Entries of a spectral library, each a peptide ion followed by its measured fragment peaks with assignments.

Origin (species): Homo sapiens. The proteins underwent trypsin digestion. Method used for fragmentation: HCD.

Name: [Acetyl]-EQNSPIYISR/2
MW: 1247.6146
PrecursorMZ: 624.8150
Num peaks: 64
110.070 7
120.080 6
126.054 13
127.086 5
129.102 19
130.086 7
136.076 9 immonium Y
144.066 13 a1
147.113 10
153.066 16
158.093 5 y1-NH3
169.098 4
169.134 7
171.077 25
175.119 30 y1
183.150 11 PI-CO internal
185.165 16
189.087 11
197.129 14
211.144 8 PI internal
213.160 13
217.137 6
219.077 5
236.103 14
237.087 7
245.124 6 y2-NH3
262.151 21 y2
264.098 23
265.082 4
268.166 4
270.109 9
282.109 18 b2-H2O
300.119 14 b2
328.151 5
333.120 8
361.114 7
374.208 11 PIY internal
374.722 7 y6^2
375.236 18 y3
378.141 7
379.126 5
383.193 11
414.162 5 b3
448.146 4
465.173 5
472.288 7
491.240 7
517.205 4
538.299 50 y4
606.266 5
647.331 5
651.383 18 y5
731.411 5 y6-NH3
735.309 9
748.436 100 y6
766.876 4
835.468 44 y7
866.349 8
931.503 7 y8-H2O
932.486 13 y8-NH3
949.511 61 y8
981.380 9
1052.416 5
1060.543 9 y9-NH3
Assignment confidence: 99%

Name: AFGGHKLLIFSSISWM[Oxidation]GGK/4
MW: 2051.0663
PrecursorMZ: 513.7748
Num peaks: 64
110.072 4 immonium H
120.081 100 immonium F
129.102 10 y1-H2O
130.065 10
132.081 8
147.113 5 y1
159.092 24 immonium W
170.060 4
173.129 8
187.086 6
191.118 48 a2
199.181 9 LL-CO internal
204.134 9 y2
205.064 5 M[Oxidation]G internal
207.113 5 FS-CO internal
219.113 13 b2
227.175 6 LL internal
233.164 8
235.107 7 FS internal
246.124 13 SW-CO internal
252.110 4 GGH internal
253.095 3
261.156 35 y3
274.119 9 SW internal
297.639 4 y5^2
341.155 9 y6^2
344.193 34 y4-CH4SO
408.190 38 y4
410.192 5
433.762 5
455.286 6
470.216 5 b5
493.289 4
528.825 5
530.271 15 y5-CH4SO
542.817 6 b10^2
586.839 3
594.271 30 y5
598.316 5 b6
606.368 7
611.838 5
612.347 6
616.353 5
617.304 58 y6-CH4SO
620.842 8 b12-H2O^2
629.853 5 b12^2
630.355 7 b12^2 isotope
681.302 98 y6
712.400 4
719.455 8
730.391 6 y7-CH4SO
794.389 5 y7
824.484 10 b8
850.430 4
866.527 7
893.508 7
911.513 4
912.522 4
937.562 10 b9
963.507 7
1007.586 4
1024.601 5
1040.594 4
1076.592 4
Assignment confidence: 99%

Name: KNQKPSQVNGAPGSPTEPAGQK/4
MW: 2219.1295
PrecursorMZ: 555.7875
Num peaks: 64
101.071 8 immonium Q
102.055 7 immonium E
127.086 5 PG-CO internal
129.102 31 y1-H2O
130.086 5 y1-NH3
147.112 7 y1
155.081 21 PG internal
157.096 6 PS-CO internal
169.096 7 AP internal
171.112 9 PT-CO internal
172.071 5 NG internal
172.107 5
181.096 12 PT-H2O internal
185.091 5 PS internal
196.107 6
197.006 26
197.013 5
199.107 10 PT internal
214.118 10 VN internal
224.102 9 PGS-H2O internal
226.118 7 b2-NH3
240.133 6
242.112 25 PGS internal
243.108 10 NQ internal
243.144 7 b2
250.644 17 y5^2
297.154 5
310.138 6
313.149 8 PSQ internal
332.191 18 y3
337.149 6
354.175 18 b3-NH3
371.202 8 b3
372.186 7
403.228 13 y4
412.216 5 PSQV internal
414.214 45 y8^2
441.758 6
448.725 8 y9-H2O^2
482.273 6 b4-NH3
499.296 9 b4
500.280 100 y5
525.762 8 y11-H2O^2
532.774 5 b10-NH3^2
541.288 14 b10^2
562.810 13
568.293 12 b11-NH3^2
576.807 31 b11^2
611.311 15 y6-H2O
629.322 22 y6
653.844 8 b13^2
688.355 8 b14-H2O^2
697.360 9 b14^2
697.860 9 b14^2 isotope
730.369 39 y7
740.353 22
782.412 8
809.411 10 y8-H2O
827.422 40 y8
910.510 5 b8
953.462 5 y10-H2O
971.473 6 y10
1050.516 6 y11-H2O
1152.606 19 b11
Assignment confidence: 99%